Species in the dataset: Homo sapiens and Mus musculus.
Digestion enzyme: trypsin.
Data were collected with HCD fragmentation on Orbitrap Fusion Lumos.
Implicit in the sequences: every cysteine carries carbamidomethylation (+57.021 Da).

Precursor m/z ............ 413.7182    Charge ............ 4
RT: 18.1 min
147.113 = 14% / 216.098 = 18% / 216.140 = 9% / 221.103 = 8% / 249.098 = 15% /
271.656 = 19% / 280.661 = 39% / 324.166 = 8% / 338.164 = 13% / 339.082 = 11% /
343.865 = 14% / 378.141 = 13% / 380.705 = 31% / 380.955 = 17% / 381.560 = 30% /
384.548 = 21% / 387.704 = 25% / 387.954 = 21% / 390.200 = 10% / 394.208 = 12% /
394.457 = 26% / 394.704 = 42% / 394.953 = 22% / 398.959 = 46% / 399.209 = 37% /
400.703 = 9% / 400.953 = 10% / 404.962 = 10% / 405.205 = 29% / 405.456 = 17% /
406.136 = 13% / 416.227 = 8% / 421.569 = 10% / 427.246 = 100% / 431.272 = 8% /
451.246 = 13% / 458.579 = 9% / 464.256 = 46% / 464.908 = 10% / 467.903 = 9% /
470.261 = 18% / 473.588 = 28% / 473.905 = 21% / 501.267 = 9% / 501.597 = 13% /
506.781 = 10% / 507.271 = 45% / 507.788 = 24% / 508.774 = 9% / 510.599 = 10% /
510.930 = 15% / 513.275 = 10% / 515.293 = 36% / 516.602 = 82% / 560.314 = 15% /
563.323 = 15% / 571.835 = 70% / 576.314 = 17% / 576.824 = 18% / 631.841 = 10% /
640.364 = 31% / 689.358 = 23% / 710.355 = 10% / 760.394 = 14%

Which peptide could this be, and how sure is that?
{"NEEHIRLAEERQK": "very strong"}

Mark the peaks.
147.113 [y1], 216.098 [a2], 216.140 [y3(2+)], 271.656 [y4-H2O(2+)], 280.661 [y4(2+)], 343.865 [y8(3+)], 380.705 [y6(2+)], 381.560 [y9(3+)], 427.246 [y10(3+)], 431.272 [y3], 470.261 [y11(3+)], 506.781 [y8-NH3(2+)], 513.275 [y12(3+)], 515.293 [y8(2+)], 560.314 [y4], 563.323 [y9-NH3(2+)], 571.835 [y9(2+)], 640.364 [y10(2+)], 689.358 [y5], 760.394 [y6]

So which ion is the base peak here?
The ion y10(3+) gives the peak at m/z 427.246; it corresponds to the last 10 residues (HIRLAEERQK), charge 3+.

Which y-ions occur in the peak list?
y1, y3, y4, y5, y6, y8, y9, y10, y11 and y12.

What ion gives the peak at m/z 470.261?
The ion at m/z 470.261 is y11(3+), corresponding to the last 11 residues (EHIRLAEERQK), charge 3+.

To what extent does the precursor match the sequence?
m/z (calc) = 413.7182; error = -0.1 ppm.